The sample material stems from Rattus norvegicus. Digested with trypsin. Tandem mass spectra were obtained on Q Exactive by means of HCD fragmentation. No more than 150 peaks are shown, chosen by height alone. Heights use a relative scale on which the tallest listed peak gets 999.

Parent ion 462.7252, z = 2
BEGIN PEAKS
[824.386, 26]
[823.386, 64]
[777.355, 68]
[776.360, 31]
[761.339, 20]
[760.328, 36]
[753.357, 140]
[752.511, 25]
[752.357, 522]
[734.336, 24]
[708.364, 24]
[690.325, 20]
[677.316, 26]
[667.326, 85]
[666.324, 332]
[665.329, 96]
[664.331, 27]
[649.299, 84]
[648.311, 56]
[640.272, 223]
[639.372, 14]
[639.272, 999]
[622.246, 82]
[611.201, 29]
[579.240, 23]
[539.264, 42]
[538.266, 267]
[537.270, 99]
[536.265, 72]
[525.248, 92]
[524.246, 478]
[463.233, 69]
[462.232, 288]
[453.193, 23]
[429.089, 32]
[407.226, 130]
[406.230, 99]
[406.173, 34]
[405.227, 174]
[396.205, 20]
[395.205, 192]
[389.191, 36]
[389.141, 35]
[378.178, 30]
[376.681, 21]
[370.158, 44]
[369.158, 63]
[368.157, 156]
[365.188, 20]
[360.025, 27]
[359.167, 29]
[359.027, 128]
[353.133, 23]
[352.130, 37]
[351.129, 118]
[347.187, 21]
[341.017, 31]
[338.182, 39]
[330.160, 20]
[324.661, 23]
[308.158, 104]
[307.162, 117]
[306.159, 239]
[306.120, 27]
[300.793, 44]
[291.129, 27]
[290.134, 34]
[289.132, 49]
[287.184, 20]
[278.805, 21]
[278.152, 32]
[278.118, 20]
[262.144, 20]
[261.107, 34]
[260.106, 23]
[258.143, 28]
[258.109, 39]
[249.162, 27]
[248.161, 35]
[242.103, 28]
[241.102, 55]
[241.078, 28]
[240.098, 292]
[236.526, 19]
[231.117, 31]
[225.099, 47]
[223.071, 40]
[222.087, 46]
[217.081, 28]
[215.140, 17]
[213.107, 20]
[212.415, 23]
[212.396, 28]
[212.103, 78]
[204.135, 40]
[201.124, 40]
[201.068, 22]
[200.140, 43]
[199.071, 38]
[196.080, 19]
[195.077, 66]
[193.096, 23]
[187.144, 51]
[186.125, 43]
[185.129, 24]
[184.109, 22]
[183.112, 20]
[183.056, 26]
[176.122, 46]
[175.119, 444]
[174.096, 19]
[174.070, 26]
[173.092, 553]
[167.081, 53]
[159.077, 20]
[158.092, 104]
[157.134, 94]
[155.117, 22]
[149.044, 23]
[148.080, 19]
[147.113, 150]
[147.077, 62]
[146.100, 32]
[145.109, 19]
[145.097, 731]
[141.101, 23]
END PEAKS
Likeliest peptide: TAIDEGYR
Match confidence: near certain, 99%
Modified residues: none
Elemental formula: C39H61N11O15
Mass error: +1.1 ppm
Explained intensity: 46%
Protein: Aldo-keto reductase family 1 member D1 (Akr1d1, P31210)
Protein's organism: Rattus norvegicus
Order not fixed by the main ion series: none
Annotated peaks:
* 175.12 = y1+
* 338.18 = y2+
* 395.21 = y3+
* 524.25 = y4+
* 639.27 = y5+
* 752.36 = y6+
* 376.68 = y6++
* 823.39 = y7+
* 173.09 = b2+
* 158.09 = y1-NH3+
* 378.18 = y3-NH3+
* 622.25 = y5-NH3+
* 145.10 = a2+
* 157.13 = int(AI-CO)
* 185.13 = int(AI)
* 146.10 = a2+ isotope
* 174.10 = b2+ isotope
* 176.12 = y1+ isotope
* 396.21 = y3+ isotope
* 525.25 = y4+ isotope
* 640.27 = y5+ isotope
* 753.36 = y6+ isotope
* 824.39 = y7+ isotope